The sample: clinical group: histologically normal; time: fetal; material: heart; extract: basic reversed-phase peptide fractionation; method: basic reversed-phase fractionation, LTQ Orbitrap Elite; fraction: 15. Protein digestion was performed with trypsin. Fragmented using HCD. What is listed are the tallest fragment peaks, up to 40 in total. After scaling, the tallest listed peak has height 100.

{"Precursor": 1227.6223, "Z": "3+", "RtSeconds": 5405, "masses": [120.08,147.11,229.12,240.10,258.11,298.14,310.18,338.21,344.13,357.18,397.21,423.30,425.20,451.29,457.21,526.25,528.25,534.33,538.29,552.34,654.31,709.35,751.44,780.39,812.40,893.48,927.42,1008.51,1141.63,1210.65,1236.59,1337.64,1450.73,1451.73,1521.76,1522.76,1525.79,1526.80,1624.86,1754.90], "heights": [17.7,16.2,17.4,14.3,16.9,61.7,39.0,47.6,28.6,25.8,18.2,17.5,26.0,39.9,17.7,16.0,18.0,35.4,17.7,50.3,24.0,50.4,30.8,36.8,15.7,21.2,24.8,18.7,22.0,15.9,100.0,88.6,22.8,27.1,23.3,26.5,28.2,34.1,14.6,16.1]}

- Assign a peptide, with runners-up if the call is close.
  {"[-17.0265]-QLLLTQADKFSPAEVEQMFALTPMDLAGNIDYK": "90%"}

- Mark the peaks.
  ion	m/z
imm F	120.08
y1	147.11
int. EV	229.12
int. EQ-H2O	240.10
int. EQ	258.11
int. PAE	298.14
y2	310.18
b3	338.21
int. PMD	344.13
int. VEQ	357.18
int. PAEV	397.21
a4	423.30
y3	425.20
b4	451.29
int. PMDL	457.21
int. PAEVE	526.25
int. PMDLA	528.25
b5-H2O	534.33
y4	538.29
b5	552.34
int. PAEVEQ	654.31
y6	709.35
b7	751.44
y7	780.39
y8	893.48
y9	1008.51
b10	1141.63
b11-H2O	1210.65
y11	1236.59
y12	1337.64
y13	1450.73
y13 iso1	1451.73
y14	1521.76
y14 iso1	1522.76
b14	1525.79
b14 iso1	1526.80
b15	1624.86

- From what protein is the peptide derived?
  Myosin regulatory light chain 2, atrial isoform (MYL7, Q01449), residues 129 to 161.

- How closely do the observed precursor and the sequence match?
  Error +8.1 ppm vs. calculated m/z 1227.6124.

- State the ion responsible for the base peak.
  m/z 1236.59: y11, the last 11 residues (PMDLAGNIDYK), charge 1+.